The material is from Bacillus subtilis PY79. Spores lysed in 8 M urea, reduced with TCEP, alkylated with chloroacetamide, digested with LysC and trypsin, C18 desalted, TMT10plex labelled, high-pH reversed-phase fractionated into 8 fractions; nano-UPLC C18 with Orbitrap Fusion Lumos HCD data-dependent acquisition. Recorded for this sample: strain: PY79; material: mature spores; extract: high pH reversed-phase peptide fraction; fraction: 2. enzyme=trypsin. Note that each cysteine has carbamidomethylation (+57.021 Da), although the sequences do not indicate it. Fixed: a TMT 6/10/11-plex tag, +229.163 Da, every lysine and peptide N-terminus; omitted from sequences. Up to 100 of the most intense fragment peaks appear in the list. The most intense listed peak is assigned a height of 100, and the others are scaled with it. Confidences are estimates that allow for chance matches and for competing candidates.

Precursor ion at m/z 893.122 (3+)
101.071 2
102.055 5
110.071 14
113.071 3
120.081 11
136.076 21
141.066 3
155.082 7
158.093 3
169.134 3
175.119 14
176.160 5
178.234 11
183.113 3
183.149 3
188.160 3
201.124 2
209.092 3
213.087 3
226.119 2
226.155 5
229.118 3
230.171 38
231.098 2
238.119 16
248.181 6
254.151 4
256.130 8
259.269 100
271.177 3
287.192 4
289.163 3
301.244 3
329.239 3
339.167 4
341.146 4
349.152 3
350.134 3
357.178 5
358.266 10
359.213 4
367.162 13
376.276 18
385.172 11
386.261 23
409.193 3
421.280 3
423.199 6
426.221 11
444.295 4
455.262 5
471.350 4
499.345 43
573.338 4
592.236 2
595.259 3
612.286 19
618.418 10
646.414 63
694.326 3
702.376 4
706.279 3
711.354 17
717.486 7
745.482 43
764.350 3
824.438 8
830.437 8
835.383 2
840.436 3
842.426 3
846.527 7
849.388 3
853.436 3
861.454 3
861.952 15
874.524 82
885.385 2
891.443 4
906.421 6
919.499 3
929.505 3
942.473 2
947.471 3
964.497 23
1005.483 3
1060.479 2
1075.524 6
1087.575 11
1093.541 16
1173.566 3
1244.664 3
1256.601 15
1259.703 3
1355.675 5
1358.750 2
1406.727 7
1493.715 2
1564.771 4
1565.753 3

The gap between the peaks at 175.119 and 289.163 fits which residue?
The residue matching the gap of 114.044 is asparagine (N), residue mass 114.043.

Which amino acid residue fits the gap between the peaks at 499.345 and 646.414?
The gap amounts to 147.069; the matching residue is phenylalanine (F) at residue mass 147.068.

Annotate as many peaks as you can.
ion	m/z
y1	175.119
y2	289.163
y3	426.221
y5	612.286
y6	711.354
y7	824.438
b1	287.192
b2	386.261
b3	499.345
b4	646.414
b5	745.482
b6	874.524
y1-NH3	158.093
y3-NH3	409.193
y5-NH3	595.259
y6-NH3	694.326
y9-CH4SO	964.497
y10-CH4SO	1093.541
y11-CH4SO	1256.601
y12-CH4SO	1355.675
a2	358.266
a3	471.350
a4	618.418
a5	717.486
a6	846.527
internal-PG	155.082
internal-VE-CO	201.124
internal-TE-H2O	213.087
internal-VE	229.118
internal-TE	231.098
internal-PGT-H2O	238.119
internal-PGT	256.130
internal-YEG	350.134
internal-EPGT	385.172
internal-VGEH	423.199
immonium E	102.055
immonium H	110.071
immonium F	120.081
immonium Y	136.076
cleaved tag	230.171

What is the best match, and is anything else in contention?
GVIFVEPGTEVYEGM[+15.9949]IVGEHNR - confident, 98%